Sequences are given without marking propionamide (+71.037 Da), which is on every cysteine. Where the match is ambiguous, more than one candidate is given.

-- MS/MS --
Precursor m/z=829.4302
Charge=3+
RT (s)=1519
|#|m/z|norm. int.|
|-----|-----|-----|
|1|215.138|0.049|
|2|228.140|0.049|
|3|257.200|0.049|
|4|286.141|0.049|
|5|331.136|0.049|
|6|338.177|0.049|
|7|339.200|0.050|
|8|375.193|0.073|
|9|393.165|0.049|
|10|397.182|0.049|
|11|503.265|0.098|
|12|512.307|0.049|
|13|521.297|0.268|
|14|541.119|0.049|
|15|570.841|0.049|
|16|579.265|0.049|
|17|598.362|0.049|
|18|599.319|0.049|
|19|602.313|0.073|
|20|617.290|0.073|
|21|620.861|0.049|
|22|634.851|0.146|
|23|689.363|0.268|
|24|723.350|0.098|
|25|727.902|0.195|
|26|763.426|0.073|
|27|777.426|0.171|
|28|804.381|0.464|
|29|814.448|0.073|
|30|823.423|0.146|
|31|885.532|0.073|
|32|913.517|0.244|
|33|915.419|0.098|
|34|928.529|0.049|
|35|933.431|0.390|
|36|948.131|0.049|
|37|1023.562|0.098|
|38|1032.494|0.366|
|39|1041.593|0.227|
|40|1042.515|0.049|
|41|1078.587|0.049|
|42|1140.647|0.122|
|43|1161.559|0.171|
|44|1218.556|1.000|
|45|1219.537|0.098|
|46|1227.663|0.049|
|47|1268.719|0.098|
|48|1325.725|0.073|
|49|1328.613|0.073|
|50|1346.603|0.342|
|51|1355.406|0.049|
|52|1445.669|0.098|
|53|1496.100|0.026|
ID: KKLESDLVQVQGEVEDSVQEAR [99%]
Cleavages seen: 11 of 21
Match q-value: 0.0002
Residues the ladder does not order: L3-Q9, S17-V18, E20-R22
Peak identities: 257.200 b2 | 286.141 internal GEV | 375.193 y3 | 503.265 y4 | 521.297 b9++ | 570.841 b10++ | 689.363 y6 | 723.350 y13++ | 727.902 b13++ | 777.426 b14++ | 804.381 y7 | 823.423 p-H2O+++ | 915.419 y8-H2O | 933.431 y8 | 1032.494 y9 | 1041.593 b9 | 1140.647 b10 | 1161.559 y10 | 1218.556 y11 | 1268.719 b11 | 1325.725 b12 | 1328.613 y12-H2O | 1346.603 y12 | 1445.669 y13

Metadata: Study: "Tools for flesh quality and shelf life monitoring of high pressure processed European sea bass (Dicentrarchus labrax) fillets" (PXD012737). Species sampled: Dicentrarchus labrax. The sample: run type: pooled QC. Proteins were cut into peptides with trypsin. Acquisition instrument: TripleTOF 5600.